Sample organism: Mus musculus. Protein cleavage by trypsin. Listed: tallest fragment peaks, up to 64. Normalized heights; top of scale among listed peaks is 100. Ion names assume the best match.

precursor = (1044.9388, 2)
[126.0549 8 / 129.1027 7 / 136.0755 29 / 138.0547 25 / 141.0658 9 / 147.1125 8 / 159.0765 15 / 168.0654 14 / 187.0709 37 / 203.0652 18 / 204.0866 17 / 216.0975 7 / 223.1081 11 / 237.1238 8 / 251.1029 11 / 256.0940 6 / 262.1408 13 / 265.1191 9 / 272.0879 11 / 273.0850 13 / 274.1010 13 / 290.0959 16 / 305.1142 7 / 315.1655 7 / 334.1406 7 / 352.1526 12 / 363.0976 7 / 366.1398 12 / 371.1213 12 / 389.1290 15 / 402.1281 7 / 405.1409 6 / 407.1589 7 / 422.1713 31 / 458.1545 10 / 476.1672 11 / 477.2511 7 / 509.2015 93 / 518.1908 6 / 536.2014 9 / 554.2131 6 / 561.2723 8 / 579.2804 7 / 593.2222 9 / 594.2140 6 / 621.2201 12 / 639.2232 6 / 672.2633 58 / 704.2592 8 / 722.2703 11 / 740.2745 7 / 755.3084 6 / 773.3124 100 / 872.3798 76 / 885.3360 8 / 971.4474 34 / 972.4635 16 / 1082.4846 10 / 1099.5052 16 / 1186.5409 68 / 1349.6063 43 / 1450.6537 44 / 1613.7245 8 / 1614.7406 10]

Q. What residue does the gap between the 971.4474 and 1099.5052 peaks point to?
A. The step is 128.0578; glutamine (Q) has residue mass 128.0586 and matches it.

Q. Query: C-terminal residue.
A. K = lysine.

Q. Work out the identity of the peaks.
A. [(129.1027, "y1-H2O"), (136.0755, "immonium Y"), (147.1125, "y1"), (159.0765, "a2"), (187.0709, "b2"), (203.0652, "SD internal"), (216.0975, "SQ internal"), (223.1081, "SY-CO internal"), (237.1238, "YT-CO internal"), (251.1029, "SY internal"), (256.0940, "b3-H2O"), (262.1408, "y2"), (265.1191, "YT internal"), (272.0879, "SDS-H2O internal"), (274.1010, "b3"), (290.0959, "SDS internal"), (315.1655, "SQV internal"), (334.1406, "SYT-H2O internal"), (352.1526, "SYT internal"), (363.0976, "SC(cam)D internal"), (371.1213, "b4-H2O"), (389.1290, "b4"), (405.1409, "y3-NH3"), (422.1713, "y3"), (458.1545, "b5-H2O"), (476.1672, "b5"), (509.2015, "y4"), (621.2201, "b6-H2O"), (639.2232, "b6"), (672.2633, "y5"), (722.2703, "b7-H2O"), (740.2745, "b7"), (755.3084, "y6-H2O"), (773.3124, "y6"), (872.3798, "y7"), (971.4474, "y8"), (1082.4846, "y9-NH3"), (1099.5052, "y9"), (1186.5409, "y10"), (1349.6063, "y11"), (1450.6537, "y12"), (1613.7245, "y13"), (1614.7406, "y13+i")]

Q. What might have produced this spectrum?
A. GESDSYTYSQVVTYSC(cam)DK
Conf.: 99%

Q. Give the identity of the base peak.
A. The annotation at m/z 773.3124 is y6, which stands for the last 6 residues (TYSCDK), charge 1+.

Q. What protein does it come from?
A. Complement decay-accelerating factor, GPI-anchored (Cd55, Q61475), residues 238 to 255.

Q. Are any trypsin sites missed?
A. There are none.

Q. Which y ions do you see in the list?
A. y1, y2, y3, y4, y5, y6, y7, y8, y9, y10, y11, y12 and y13.